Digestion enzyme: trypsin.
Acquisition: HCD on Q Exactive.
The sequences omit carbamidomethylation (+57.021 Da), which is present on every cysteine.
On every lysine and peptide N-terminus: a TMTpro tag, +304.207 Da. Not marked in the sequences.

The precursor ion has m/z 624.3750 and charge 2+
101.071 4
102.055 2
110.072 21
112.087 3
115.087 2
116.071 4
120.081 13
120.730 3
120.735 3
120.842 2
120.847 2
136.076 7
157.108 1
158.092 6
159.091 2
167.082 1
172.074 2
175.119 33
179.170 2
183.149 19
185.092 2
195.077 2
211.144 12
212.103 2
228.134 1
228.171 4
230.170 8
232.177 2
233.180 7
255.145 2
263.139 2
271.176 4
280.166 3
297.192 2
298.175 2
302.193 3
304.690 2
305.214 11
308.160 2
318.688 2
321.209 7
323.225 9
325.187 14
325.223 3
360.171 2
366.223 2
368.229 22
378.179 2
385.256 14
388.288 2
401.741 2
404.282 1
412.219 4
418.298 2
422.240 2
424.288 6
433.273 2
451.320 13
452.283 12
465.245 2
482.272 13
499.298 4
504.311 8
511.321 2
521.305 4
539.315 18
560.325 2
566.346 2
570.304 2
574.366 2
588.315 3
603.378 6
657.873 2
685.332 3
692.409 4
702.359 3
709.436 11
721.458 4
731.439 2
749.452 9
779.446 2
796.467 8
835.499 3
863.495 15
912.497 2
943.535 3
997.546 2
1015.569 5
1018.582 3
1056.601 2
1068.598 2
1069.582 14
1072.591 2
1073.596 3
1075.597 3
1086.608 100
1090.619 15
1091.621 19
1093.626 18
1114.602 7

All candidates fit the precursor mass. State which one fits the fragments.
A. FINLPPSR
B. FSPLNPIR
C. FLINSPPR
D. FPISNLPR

B, FSPLNPIR. Counting the matched b and y ions gives 3 for A, 9 for B, 4 for C and 7 for D.

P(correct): 0.95
Assignments:
m/z 112.087: immonium R-NH3
m/z 120.081: immonium F
m/z 157.108: y(1)-H2O
m/z 158.092: y(1)-NH3
m/z 175.119: y(1)
m/z 271.176: y(2)-NH3
m/z 280.166: internal SPL-H2O
m/z 298.175: internal SPL
m/z 305.214: tag ion
m/z 325.187: internal PLN
m/z 368.229: y(3)-NH3
m/z 385.256: y(3)
m/z 412.219: internal SPLN
m/z 422.240: internal PLNP
m/z 424.288: a(1)
m/z 452.283: b(1)
m/z 482.272: y(4)-NH3
m/z 499.298: y(4)
m/z 511.321: a(2)
m/z 521.305: b(2)-H2O
m/z 539.315: b(2)
m/z 692.409: y(6)-NH3
m/z 709.436: y(6)
m/z 721.458: a(4)
m/z 731.439: b(4)-H2O
m/z 749.452: b(4)
m/z 779.446: y(7)-NH3
m/z 796.467: y(7)
m/z 835.499: a(5)
m/z 863.495: b(5)
m/z 1056.601: b(7)-NH3